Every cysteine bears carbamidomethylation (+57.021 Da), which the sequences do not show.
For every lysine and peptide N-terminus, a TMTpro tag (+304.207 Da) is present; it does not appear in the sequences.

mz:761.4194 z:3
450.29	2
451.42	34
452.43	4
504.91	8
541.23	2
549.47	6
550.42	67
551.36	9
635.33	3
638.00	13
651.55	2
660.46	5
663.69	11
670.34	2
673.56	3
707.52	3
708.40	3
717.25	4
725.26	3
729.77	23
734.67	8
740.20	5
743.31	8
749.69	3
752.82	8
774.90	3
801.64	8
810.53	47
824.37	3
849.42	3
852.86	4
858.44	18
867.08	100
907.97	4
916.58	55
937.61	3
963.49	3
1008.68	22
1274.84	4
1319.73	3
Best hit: TTQTSNAPDVNDAIVK, 0.99
PTMs: only the fixed ones | Monoisotopic mass: 2281.2411 Da | Explained intensity: 80% | Bonds covered: 8 of 15 | Protein match: Bridge-like lipid transfer protein family member 3B (BLTP3B, A0JNW5) | Protein positions: 293-308 | Protein's organism: Homo sapiens
Peaks accounted for: b14²⁺ (867.08), y2 (550.42), b15²⁺ (916.58), b13²⁺ (810.53), y1 (451.42), b7 (1008.68), y9²⁺ (638.00), y3 (663.69), y2+i (551.36), b7²⁺ (504.91), b13-H2O²⁺ (801.64), y4 (734.67), b10²⁺ (660.46), y1+i (452.43), y9 (1274.84), y6 (963.49), b3 (635.33), b6 (937.61), b10 (1319.73), b12²⁺ (774.90), y10²⁺ (673.56), b10-H2O²⁺ (651.55)

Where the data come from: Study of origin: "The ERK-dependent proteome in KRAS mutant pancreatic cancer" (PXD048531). The sample material stems from Homo sapiens. Proteolysis was carried out with trypsin. The measurements used Orbitrap Fusion Lumos as the mass spectrometer and CID for fragmentation. Low-resolution MS/MS; allow 0.5 m/z on fragment masses.